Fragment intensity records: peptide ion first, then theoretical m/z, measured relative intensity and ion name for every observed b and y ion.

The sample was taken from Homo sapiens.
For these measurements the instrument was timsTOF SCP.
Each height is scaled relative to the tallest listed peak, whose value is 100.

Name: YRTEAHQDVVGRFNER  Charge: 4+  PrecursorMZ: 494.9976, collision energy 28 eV
283.1401 [29%] y4++
304.1616 [4%] y2
320.1717 [24%] b2
361.1906 [22%] y5++
379.6826 [20%] b6++
389.7014 [37%] y6++
418.2045 [9%] y3
421.2194 [17%] b3
439.2356 [46%] y7++
443.7119 [23%] b7++
488.7698 [54%] y8++
501.2254 [23%] b8++
546.2833 [91%] y9++
550.2620 [84%] b4
550.7596 [23%] b9++
565.2729 [36%] y4
600.2938 [4%] b10++
610.3126 [100%] y10++
621.2991 [28%] b5
678.8420 [15%] y11++
714.3605 [25%] y12++
721.3740 [30%] y5
758.3580 [43%] b6
780.3893 [10%] b13++
829.4057 [14%] y14++

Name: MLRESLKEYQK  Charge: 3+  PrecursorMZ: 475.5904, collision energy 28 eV
275.1714 [19%] y2
309.1574 [30%] b5++
348.1898 [44%] y5++
401.2329 [30%] b3
404.7318 [33%] y6++
438.2347 [100%] y3
494.2682 [42%] b8++
530.2755 [52%] b4
567.2773 [27%] y4
575.7999 [37%] b9++
617.3076 [74%] b5
647.3617 [35%] y10++
695.3723 [30%] y5
730.3916 [52%] b6
808.4564 [32%] y6
858.4866 [27%] b7
895.4883 [32%] y7

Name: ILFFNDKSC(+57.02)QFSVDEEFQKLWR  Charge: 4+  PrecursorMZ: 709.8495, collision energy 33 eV
227.1754 [57%] b2
361.1983 [40%] y2
374.2438 [30%] b3
439.2558 [41%] y6++
474.2823 [33%] y3
568.2984 [23%] y8++
602.3773 [7%] y4
625.8118 [23%] y9++
675.3461 [80%] y10++
718.8621 [47%] y11++
730.4359 [100%] y5
792.3963 [47%] y12++
877.5043 [50%] y6
936.4409 [42%] y14++
979.9569 [33%] y15++
1135.5895 [25%] y8
1250.6165 [25%] y9

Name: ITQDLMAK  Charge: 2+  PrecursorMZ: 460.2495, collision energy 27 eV
215.1390 [100%] b2
349.1904 [55%] y3
458.2245 [70%] b4
462.2745 [73%] y4
571.3086 [34%] b5
577.3014 [69%] y5
705.3600 [76%] y6
806.4077 [76%] y7

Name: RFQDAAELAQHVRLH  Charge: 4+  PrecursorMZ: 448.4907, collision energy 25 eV
425.2619 [39%] y3
430.7461 [65%] y7++
432.2354 [48%] b3
487.2881 [100%] y8++
501.7538 [30%] b9++
524.3303 [36%] y4
547.2623 [36%] b4
551.8094 [57%] y9++
618.2994 [68%] b5
622.8466 [37%] y11++
634.3126 [31%] b11++
661.3893 [36%] y5
689.3365 [40%] b6
789.4478 [20%] y6
860.4849 [7%] y7

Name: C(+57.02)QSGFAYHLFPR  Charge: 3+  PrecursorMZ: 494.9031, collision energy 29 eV
272.1717 [39%] y2
289.0965 [24%] b2
416.7269 [24%] y6++
419.2401 [77%] y3
452.2454 [5%] y7++
532.3242 [100%] y4
554.2903 [57%] y9++
580.2184 [33%] b5
597.8063 [37%] y10++
669.3831 [31%] y5
832.4464 [17%] y6
903.4835 [20%] y7

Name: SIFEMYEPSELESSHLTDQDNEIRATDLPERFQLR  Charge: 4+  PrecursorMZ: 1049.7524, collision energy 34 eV
348.1918 [73%] b3
473.2669 [100%] y7++
477.2344 [79%] b4
608.2748 [79%] b5
900.3808 [14%] b7

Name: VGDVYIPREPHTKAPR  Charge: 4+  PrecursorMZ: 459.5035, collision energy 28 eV
272.1241 [71%] b3
272.1717 [49%] y2
343.2088 [63%] y3
355.2088 [36%] y6++
403.7352 [58%] y7++
471.3038 [39%] y4
572.3515 [84%] y5
594.8334 [100%] y10++
651.3755 [42%] y11++
709.4104 [24%] y6
732.9072 [58%] y12++
806.4631 [47%] y7